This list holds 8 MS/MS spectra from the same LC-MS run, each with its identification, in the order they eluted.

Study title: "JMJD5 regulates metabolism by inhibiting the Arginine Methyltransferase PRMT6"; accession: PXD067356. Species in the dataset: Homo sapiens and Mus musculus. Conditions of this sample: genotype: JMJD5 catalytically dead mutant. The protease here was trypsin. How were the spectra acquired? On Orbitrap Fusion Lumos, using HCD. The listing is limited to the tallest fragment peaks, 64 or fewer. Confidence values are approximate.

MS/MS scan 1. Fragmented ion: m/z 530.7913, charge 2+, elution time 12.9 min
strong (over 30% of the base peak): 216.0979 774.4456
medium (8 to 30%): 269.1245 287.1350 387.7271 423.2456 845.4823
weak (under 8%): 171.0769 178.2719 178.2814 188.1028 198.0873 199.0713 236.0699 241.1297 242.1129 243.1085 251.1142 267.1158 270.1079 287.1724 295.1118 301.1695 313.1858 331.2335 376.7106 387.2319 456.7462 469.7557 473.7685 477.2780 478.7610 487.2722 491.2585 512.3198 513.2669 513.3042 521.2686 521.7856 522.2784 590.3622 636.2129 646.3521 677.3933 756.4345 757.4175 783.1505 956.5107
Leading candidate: NTAPSLSSRK (confident)
Share of listed intensity explained: 81%
Cleavages seen: 6 of 9
Protein: Chromodomain Y-like protein (CDYL, Q9Y232)
Location: 176-185
Stretches of unproven order: S7-K10
Marked peaks:
a2	188.10
b2-H2O	198.09
b2-NH3	199.07
b2	216.10
b3-H2O	269.12
b3-NH3	270.11
b3	287.14
y5-NH3^2	287.17
y7^2	387.73
y8^2	423.25
y9^2	473.77
y4	477.28
precursor-H2O^2	521.79
precursor-NH3^2	522.28
y5	590.36
y6	677.39
y7-H2O	756.43
y7-NH3	757.42
y7	774.45
y8	845.48

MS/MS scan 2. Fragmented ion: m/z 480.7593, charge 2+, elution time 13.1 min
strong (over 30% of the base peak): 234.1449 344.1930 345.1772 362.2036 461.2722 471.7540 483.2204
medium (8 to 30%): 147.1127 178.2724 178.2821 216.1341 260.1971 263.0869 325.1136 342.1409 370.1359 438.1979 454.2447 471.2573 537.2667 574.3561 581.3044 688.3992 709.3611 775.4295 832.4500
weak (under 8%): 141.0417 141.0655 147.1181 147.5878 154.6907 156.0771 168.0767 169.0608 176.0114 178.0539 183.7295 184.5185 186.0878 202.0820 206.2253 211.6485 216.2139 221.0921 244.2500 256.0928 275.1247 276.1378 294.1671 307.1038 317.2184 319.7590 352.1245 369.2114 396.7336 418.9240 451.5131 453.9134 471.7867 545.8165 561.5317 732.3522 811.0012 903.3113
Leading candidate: QGSNLVQSK (confident)
Share of listed intensity explained: 63%
Cleavages seen: 8 of 8
Protein: Ewing's tumor-associated antigen 1 (ETAA1, Q9NY74)
Location: 685-693
Stretches of unproven order: none
Marked peaks:
y1	147.11
b2-H2O	168.08
b2-NH3	169.06
b2	186.09
int. SN	202.08
y2-H2O	216.13
y2	234.14
b3-NH3	256.09
y3-H2O	344.19
y3-NH3	345.18
y3	362.20
b4-NH3	370.14
y4	461.27
precursor-H2O^2	471.75
b5-NH3	483.22
y5	574.36
b6-H2O	581.30
y6	688.40
b7-H2O	709.36
y7	775.43
y8	832.45

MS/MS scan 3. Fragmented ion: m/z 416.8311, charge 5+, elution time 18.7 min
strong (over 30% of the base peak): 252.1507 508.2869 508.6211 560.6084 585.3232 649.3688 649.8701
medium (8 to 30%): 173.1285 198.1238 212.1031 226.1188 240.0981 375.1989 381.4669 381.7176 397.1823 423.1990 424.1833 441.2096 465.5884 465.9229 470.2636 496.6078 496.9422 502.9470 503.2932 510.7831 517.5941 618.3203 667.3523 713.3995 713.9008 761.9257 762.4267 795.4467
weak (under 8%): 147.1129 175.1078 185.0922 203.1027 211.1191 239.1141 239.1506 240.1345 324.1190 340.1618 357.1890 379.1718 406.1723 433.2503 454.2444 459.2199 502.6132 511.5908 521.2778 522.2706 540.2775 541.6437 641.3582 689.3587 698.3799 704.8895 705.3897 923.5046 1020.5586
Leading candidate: QQTTVPQKPRQVADAREK (confident)
Share of listed intensity explained: 58%
Cleavages seen: 9 of 17
Protein: Polymerase delta-interacting protein 3 (POLDIP3, Q9BY77)
Location: 103-120
Stretches of unproven order: Q1-T4, P9-V12, A15-E17
Marked peaks:
y1	147.11
b2-H2O	239.11
b2-NH3	240.10
y4^2	252.15
b3-H2O	340.16
int. ARE	357.19
y11^3	433.25
b4-H2O	441.21
b4	459.22
y4	503.29
y13^3	508.29
y13^3 isotope	508.62
b5-H2O	540.28
y10^2	585.32
y5	618.32
y11^2	649.37
y11^2 isotope	649.87
int. PRQVAD	667.35
y6	689.36
y12-NH3^2	704.89
y12-NH3^2 isotope	705.39
y12^2	713.40
y12^2 isotope	713.90
y13^2	761.93
y13^2 isotope	762.43

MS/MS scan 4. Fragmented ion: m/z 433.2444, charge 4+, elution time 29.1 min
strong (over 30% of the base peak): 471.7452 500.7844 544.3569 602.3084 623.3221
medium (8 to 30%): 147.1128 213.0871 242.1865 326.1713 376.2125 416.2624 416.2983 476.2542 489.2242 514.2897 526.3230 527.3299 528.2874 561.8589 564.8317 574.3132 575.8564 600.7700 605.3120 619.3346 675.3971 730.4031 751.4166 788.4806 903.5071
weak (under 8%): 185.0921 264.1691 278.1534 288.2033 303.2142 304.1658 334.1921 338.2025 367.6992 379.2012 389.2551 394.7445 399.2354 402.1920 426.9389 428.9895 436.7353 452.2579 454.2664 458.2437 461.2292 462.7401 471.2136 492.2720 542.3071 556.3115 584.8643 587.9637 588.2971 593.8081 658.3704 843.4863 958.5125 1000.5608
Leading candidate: RMNSLKPDLMQLRK (confident)
Share of listed intensity explained: 56%
Cleavages seen: 11 of 13
Stretches of unproven order: R1-N3
Marked peaks:
y1	147.11
int. PD-CO	185.09
int. PD	213.09
y4-NH3^2	264.17
y2	303.21
int. PDL	326.17
y8^3	334.19
y5^2	338.20
y6^2	394.74
b3	402.19
y3	416.30
precursor-NH3^4	428.99
y7^2	452.26
int. LKPD	454.27
a4	461.23
b8-H2O^2	462.74
b4-H2O	471.21
b8^2	471.75
b4	489.22
y8-NH3^2	492.27
y8^2	500.78
y4-NH3	527.33
b9^2	528.29
y4	544.36
y9^2	564.83
a5	574.31
b10^2	593.81
b5	602.31
y5-NH3	658.37
y5	675.40
b6	730.40
y6	788.48
y7	903.51
y8	1000.56
Probably mixed in: IKFPTMK, 2+, precursor 432.75. Ions: b2 242.19, y2 278.15, y3 379.20, b3 389.26, y4 476.25, y5 623.32, y6 751.42

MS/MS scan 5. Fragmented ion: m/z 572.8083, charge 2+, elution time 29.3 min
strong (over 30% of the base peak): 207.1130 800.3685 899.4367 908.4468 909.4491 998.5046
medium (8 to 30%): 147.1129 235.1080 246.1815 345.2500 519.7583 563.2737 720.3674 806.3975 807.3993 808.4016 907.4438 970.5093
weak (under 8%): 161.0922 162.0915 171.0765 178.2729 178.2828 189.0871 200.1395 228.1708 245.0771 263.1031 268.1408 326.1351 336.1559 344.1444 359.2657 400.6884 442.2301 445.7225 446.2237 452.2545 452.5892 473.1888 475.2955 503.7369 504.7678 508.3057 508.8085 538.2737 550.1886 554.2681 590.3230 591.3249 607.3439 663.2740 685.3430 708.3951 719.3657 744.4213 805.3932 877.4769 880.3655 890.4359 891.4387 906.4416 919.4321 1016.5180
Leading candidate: [-17.0265]-QRAAQFDVVK (confident)
Share of listed intensity explained: 33%
Cleavages seen: 6 of 9
Stretches of unproven order: Q1-R2, A3-Q5
Marked peaks:
y1	147.11
y2-H2O	228.17
y2	246.18
b2	268.14
y3	345.25
b7^2	400.69
b5	538.27
y5-NH3	590.32
y5	607.34
b6	685.34
b7	800.37
y8	877.48
b8	899.44
a9	970.51
b9	998.50

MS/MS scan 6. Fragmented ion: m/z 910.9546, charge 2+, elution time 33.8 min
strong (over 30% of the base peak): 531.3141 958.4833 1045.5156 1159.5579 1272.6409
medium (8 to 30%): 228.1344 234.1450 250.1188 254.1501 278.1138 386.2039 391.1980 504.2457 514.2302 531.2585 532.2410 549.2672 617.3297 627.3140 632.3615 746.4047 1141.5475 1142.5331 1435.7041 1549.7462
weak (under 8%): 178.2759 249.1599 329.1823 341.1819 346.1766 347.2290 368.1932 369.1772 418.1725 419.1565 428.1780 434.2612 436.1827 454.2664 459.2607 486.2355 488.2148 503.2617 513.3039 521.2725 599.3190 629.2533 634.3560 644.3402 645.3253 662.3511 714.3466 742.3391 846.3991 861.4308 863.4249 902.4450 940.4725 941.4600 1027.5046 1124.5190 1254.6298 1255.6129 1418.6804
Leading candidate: GTLNYINSPDNTPSLSK (confident)
Share of listed intensity explained: 86%
Cleavages seen: 13 of 16
Protein: Rho GTPase-activating protein SYDE2 (SYDE2, Q5VT97)
Location: 547-563
Stretches of unproven order: G1-L3, S16-K17
Marked peaks:
int. LN	228.13
y2	234.15
int. NY-CO	250.12
b3-H2O	254.15
int. NY	278.11
int. TLN	329.18
y3	347.23
b4-H2O	368.19
b4-NH3	369.18
b4	386.20
int. LNY	391.20
int. PDNT	428.18
y4	434.26
y5-H2O	513.30
a5	521.27
b5-H2O	531.26
y5	531.31
b5-NH3	532.24
b5	549.27
y6	632.36
a6	634.36
b6-H2O	644.34
b6-NH3	645.33
b6	662.35
y7	746.40
b8-NH3	846.40
y8	861.43
b8	863.42
precursor-NH3^2	902.45
y9-H2O	940.47
y9-NH3	941.46
y9	958.48
y10-H2O	1027.50
y10	1045.52
y11-H2O	1141.55
y11-NH3	1142.53
y11	1159.56
y12-H2O	1254.63
y12-NH3	1255.61
y12	1272.64
y13-NH3	1418.68
y13	1435.70
y14	1549.75

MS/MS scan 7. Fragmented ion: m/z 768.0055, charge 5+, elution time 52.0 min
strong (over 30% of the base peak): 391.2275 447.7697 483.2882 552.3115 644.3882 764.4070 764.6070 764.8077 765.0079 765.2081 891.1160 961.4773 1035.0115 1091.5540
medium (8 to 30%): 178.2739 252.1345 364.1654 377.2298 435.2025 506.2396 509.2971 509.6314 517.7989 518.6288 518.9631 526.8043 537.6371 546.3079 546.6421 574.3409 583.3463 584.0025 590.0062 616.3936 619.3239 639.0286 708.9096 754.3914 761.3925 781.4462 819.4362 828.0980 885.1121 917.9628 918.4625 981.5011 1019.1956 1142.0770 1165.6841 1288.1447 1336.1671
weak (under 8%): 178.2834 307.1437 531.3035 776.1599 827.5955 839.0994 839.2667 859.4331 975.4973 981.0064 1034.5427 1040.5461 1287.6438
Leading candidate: RLFNLHLASLPPGHTLFSGISDRMLQDTVLAAGC[+57.0215]K (confident)
Share of listed intensity explained: 83%
Cleavages seen: 20 of 34
Protein: DNA-directed RNA polymerase III subunit RPC5 (POLR3E, Q9NVU0)
Location: 583-617
Stretches of unproven order: R1-N4, P12-G13, G19-D27, T28-V29, C34-K35
Marked peaks:
int. PPG	252.13
y2	307.14
y3	364.17
b6^2	391.23
y4	435.20
b7^2	447.77
b8^2	483.29
y5	506.24
b9-H2O^2	517.80
b14^3	518.63
b14^3 isotope	518.96
b9^2	526.80
b4	531.30
b15^3	552.31
b10-H2O^2	574.34
b10^2	583.35
b16^3	590.01
a5	616.39
y6	619.32
b17^3	639.03
b5	644.39
b13^2	708.91
precursor-H2O^5	764.41
precursor-NH3^5	764.61
precursor-NH3^5 isotope	764.81
precursor-NH3^5 2nd isotope	765.01
precursor-NH3^5 3rd isotope	765.21
b6	781.45
y8	819.44
y25^3	891.12
y17^2	917.96
y17^2 isotope	918.46
y18^2	961.48
y28^3	981.50
y29^3	1019.20
y19^2	1035.01
y20^2	1091.55
y21^2	1142.08
b10	1165.68
y24^2	1287.64
y24^2 isotope	1288.14
y25^2	1336.17

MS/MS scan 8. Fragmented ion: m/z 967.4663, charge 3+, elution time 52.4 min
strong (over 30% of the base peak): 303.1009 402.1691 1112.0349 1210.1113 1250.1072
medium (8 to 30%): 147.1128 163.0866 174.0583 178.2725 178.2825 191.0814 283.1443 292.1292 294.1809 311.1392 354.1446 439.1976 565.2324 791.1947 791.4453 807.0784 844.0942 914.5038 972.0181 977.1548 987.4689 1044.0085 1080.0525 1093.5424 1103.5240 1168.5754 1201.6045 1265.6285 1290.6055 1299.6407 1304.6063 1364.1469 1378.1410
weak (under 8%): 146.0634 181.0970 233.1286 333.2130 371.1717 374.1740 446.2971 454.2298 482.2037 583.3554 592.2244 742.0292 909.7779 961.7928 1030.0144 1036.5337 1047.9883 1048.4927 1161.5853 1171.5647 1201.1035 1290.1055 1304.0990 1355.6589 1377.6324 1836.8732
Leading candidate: [+42.0106]-MEVYIPSFRYEESDLERGYTVFK (fairly confident)
Share of listed intensity explained: 38%
Cleavages seen: 7 of 22
Protein: Sorting nexin-24 (SNX24, Q9Y343)
Location: 1-23
Stretches of unproven order: P6-V21
Marked peaks:
a1	146.06
y1	147.11
b1	174.06
y2	294.18
b2	303.10
a3	374.17
b3	402.17
b4	565.23
y22^3	909.78
precursor-NH3^3	961.79
y18-NH3^2	1103.52
y18^2	1112.03
y19^2	1168.58
y20^2	1250.11
y21^2	1299.64
b21^2	1304.10
b21^2 isotope	1304.61
y22-NH3^2	1355.66
y22^2	1364.15
b22^2	1377.63
b22^2 isotope	1378.14